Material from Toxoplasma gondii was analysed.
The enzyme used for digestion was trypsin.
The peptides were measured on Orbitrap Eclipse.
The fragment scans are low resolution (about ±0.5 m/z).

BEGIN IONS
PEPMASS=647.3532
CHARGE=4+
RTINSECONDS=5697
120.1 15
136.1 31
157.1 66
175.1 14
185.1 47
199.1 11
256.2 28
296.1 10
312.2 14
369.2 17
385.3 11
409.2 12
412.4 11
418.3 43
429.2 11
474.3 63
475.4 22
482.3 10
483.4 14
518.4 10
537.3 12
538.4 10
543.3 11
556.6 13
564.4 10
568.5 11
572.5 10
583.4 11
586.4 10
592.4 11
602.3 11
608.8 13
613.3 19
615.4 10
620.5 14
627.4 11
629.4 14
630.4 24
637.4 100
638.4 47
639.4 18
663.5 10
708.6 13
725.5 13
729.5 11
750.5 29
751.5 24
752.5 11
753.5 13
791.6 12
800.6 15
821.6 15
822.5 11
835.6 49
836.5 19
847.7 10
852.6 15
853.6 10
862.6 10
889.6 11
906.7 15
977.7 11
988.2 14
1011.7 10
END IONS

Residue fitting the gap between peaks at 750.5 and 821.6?
A difference of 71.1 is observed; it matches alanine (A), residue mass 71.0.

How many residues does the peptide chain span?
The peptide has 24 residues.

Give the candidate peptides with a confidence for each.
AIALEDPTIIKPTMAEAALYGLER
Posterior probability: 0.99

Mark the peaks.
y1 175.1
y4 474.3
y5 637.4
y6 750.5
y7 821.6
b2 185.1
b3 256.2
b4 369.2
b6 613.3
b11²⁺ 583.4
a2 or y1-H2O 157.1
imm. Y 136.1
y4 M+1 475.4
y5 M+1 638.4

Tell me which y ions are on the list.
y1, y4, y5, y6 and y7.

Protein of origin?
Uncharacterized protein (TGME49_291880, S8EXB5), residues 280 to 303.

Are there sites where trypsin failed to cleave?
Missed sites: 0.

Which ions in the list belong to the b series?
b2, b3, b4, b6 and b11.